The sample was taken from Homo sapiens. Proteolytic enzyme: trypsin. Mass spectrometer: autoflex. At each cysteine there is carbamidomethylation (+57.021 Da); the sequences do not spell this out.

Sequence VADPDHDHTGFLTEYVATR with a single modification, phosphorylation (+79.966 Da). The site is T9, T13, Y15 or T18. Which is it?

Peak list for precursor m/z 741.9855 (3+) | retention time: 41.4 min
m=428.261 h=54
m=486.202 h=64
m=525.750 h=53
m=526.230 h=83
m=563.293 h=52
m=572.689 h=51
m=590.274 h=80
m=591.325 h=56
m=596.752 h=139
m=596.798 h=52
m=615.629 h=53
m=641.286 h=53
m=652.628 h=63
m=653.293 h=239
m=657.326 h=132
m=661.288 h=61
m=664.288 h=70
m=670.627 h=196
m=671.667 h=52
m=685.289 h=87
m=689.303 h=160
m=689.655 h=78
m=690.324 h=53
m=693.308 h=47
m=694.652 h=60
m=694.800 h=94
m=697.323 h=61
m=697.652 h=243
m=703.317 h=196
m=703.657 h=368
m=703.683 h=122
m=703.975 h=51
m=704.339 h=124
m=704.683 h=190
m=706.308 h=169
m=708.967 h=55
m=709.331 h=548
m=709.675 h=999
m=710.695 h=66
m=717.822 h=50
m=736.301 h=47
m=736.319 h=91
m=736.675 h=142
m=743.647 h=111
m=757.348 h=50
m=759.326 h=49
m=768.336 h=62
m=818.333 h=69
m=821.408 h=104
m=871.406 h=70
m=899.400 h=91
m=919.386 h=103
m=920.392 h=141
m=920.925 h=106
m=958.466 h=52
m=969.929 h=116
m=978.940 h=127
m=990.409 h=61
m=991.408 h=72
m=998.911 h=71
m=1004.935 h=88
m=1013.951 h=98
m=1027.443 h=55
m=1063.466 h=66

Result: site T18, VADPDHDHTGFLTEYVAT[+79.9663]R. With the modification on T18 there is a fit to y4+ at 526.230 and b16++ at 899.400; with it on Y15 there is not. Evidence: y4+ at 526.230, y5+ at 689.303 and b16++ at 899.400. Fits T18. Does not fit T13. T18, not T9, is consistent with b11++ at 596.752, b12++ at 653.293 and y5+ at 689.303.

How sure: 98%
Matched peaks: {"428.261": "y4-H3PO4+", "526.230": "y4+", "590.274": "y9++", "591.325": "y5-H3PO4+", "596.752": "b11++", "653.293": "b12++", "685.289": "y17+++", "689.303": "y5+", "708.967": "y18+++", "709.331": "prec-H3PO4+++", "736.319": "prec-NH3+++", "759.326": "b14-H2O++", "768.336": "b14++", "818.333": "y6+", "821.408": "y7-H3PO4+", "899.400": "b16++", "919.386": "y7+", "920.925": "y16-H3PO4++", "969.929": "y16++", "1013.951": "y18-H3PO4++", "1027.443": "y17++"}